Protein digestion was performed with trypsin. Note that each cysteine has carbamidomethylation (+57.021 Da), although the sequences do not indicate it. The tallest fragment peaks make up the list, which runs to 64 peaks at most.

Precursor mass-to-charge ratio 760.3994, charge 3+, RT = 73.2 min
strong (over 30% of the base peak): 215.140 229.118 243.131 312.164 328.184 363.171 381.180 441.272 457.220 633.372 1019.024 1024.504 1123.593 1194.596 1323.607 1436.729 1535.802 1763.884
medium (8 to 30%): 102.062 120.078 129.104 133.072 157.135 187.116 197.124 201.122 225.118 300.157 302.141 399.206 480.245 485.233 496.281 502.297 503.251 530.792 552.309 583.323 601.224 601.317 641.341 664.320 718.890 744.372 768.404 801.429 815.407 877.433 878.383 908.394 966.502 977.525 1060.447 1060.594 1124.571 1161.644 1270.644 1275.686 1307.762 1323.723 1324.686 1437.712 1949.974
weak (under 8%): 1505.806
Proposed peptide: ELSSVDLVIEAVFEDMNLKK (99%)
PTMs: none | Calculated monoisotopic mass: 2278.1767 Da | Mass error: -0.1 ppm | Intensity explained: 54% | Backbone bonds with an ion: 10 of 19 | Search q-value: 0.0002 | Stretches of unproven order: E1-L2, S4-V5, D6-L7, I9-E10, E14-D15, M16-K20
Fragment assignments: {"1024.504": "y8", "1436.729": "y12", "1194.596": "y10", "1019.024": "y18++", "229.118": "internal DL", "1763.884": "y15", "1123.593": "y9", "215.140": "a2", "633.372": "y5", "1535.802": "y13", "441.272": "internal DLVI", "328.184": "internal VDL", "243.131": "b2", "877.433": "y7", "225.118": "b2-H2O", "300.157": "internal EAV", "768.404": "y13++", "1437.712": "y12 M+1", "1949.974": "y17", "201.122": "internal LS", "744.372": "b7", "966.502": "y17-H2O++", "120.078": "imm F", "129.104": "y1-H2O"}